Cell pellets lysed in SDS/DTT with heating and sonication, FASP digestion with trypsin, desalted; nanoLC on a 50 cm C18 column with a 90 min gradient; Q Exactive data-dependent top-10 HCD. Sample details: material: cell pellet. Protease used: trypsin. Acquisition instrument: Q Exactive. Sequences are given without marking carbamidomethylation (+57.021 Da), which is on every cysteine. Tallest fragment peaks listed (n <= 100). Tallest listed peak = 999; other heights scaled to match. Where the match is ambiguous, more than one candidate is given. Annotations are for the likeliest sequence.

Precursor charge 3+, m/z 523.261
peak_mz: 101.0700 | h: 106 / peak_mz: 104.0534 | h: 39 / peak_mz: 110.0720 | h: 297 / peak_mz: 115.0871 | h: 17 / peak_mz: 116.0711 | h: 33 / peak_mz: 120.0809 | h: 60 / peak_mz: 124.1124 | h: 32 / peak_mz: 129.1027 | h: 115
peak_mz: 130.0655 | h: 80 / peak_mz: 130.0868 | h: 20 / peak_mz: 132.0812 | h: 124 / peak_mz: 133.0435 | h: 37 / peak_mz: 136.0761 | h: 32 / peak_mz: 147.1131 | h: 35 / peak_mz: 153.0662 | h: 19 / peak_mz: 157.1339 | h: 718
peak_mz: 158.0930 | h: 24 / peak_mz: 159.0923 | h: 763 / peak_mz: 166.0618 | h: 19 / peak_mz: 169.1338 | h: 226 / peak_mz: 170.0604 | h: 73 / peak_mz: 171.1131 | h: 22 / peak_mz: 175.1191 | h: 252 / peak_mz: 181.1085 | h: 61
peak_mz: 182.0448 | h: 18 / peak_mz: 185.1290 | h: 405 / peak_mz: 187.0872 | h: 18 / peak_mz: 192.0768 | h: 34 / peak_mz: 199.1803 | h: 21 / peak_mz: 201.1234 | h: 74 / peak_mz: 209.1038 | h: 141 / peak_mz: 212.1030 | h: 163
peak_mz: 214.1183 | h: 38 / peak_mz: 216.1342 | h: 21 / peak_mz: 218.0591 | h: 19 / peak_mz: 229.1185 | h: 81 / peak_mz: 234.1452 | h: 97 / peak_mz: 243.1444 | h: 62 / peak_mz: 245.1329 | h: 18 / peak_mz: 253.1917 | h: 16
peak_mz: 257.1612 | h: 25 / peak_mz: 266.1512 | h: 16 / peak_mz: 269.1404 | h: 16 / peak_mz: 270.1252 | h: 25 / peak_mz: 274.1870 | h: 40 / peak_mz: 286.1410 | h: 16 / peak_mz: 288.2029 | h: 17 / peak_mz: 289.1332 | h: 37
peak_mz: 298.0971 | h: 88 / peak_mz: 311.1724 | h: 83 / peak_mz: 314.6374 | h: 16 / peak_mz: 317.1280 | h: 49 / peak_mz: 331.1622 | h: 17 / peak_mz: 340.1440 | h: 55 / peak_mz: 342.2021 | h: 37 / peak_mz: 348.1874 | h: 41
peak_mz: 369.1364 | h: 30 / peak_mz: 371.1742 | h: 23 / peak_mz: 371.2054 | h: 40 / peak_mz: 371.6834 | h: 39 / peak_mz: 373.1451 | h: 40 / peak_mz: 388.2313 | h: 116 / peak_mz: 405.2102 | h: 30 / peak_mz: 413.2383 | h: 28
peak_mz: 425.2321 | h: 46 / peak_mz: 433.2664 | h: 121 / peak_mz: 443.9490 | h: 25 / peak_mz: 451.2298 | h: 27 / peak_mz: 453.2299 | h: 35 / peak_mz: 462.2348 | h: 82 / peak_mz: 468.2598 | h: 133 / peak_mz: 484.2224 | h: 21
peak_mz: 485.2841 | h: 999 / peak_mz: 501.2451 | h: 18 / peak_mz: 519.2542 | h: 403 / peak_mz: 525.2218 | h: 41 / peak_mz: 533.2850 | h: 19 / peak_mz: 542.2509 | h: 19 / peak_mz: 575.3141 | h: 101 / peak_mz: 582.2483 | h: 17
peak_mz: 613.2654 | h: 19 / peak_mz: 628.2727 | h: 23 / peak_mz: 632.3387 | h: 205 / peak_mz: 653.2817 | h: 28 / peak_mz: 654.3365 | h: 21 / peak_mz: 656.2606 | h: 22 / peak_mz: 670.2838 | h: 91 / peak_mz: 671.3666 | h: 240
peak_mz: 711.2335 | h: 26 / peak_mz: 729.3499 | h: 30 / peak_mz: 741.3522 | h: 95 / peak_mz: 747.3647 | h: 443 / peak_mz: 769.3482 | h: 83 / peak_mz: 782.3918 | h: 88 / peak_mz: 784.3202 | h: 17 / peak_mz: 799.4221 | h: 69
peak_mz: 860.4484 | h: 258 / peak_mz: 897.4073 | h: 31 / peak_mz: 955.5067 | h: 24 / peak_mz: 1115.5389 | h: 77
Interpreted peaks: immonium Q 101.0700 | immonium M 104.0534 | immonium H 110.0720 | immonium C(cam) 133.0435 | y1-17 158.0930 | immonium W 159.0923 | y1 175.1191 | y4^2+ 243.1444 | b2 245.1329 | y2-17 257.1612 | y2 274.1870 | internal PNV 311.1724 | internal CGV 317.1280 | internal MAH 340.1440 | internal AHC 369.1364 | y3-17 371.2054 | y3 388.2313 | a4 425.2321 | b4 453.2299 | y4-17 468.2598 | y4 485.2841 | b9^2+ 542.2509 | b5 613.2654 | y5-17 654.3365 | b6 670.2838 | y5 671.3666 | a7 741.3522 | b7 769.3482 | y6-17 782.3918 | y6 799.4221 | b8 897.4073 | y8 955.5067 | y9 1115.5389
Call: LMAHCGVQWPNVR, confident
Mods: only the fixed ones
Formula: C68H106N22O17S2
Theoretical neutral mass: 1566.7548 Da
Intensity explained: 44%
Bonds covered: 10 of 12
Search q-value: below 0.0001
Precursor neutral mass: 1566.761 Da
Residues the ladder does not order: L1-M2, A3-H4
Further peaks fit a co-eluting peptide: ALLDIGGGNSK, charge 2, m/z 522.79; its peaks: y1 147.1131 | b2 185.1290 | y2 234.1452 | y3 348.1874 | y4 405.2102 | b4 413.2383 | y5 462.2348 | y6 519.2542 | y7 632.3387 | y8 747.3647 | y9 860.4484